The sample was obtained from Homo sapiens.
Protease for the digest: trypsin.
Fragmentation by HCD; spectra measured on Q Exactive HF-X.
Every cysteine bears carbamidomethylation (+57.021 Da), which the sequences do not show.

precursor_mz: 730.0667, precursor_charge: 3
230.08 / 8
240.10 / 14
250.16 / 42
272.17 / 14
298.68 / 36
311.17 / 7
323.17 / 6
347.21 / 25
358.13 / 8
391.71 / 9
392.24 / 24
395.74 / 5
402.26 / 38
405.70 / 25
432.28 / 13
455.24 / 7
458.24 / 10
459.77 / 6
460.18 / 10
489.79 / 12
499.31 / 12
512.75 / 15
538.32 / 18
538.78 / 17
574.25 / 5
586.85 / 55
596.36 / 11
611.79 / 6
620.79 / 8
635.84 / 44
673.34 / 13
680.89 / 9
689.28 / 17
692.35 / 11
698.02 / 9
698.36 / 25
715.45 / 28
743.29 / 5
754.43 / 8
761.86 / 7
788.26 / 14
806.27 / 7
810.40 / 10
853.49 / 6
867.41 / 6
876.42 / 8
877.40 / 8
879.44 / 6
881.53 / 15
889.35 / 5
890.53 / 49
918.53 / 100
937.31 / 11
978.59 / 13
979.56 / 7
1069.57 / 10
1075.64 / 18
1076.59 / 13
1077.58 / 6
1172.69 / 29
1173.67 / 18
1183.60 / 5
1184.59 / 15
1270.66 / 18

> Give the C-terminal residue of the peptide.
Arginine (R)

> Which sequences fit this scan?
R[Label:13C(6)]APAPPPPQPPPPS[Phospho]PLIPNR[Label:13C(6)]
P(correct): 0.99

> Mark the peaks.
y3 = 392.24 | y6 = 715.45 | y9++ = 538.78 | y11 = 1270.66 | y11++ = 635.84 | b4 = 402.26 | b5 = 499.31 | b5++ = 250.16 | b6 = 596.36 | b6++ = 298.68 | b7++ = 347.21 | b8++ = 395.74 | b9 = 918.53 | b9++ = 459.77 | y8-H3PO4 = 881.53 | y9-H3PO4 = 978.59 | y9-H3PO4++ = 489.79 | y10-H3PO4 = 1075.64 | y10-H3PO4++ = 538.32 | y11-H3PO4 = 1172.69 | y11-H3PO4++ = 586.85 | a9 = 890.53 | int PPQ = 323.17

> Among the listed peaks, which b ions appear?
b4, b5, b6, b7, b8 and b9.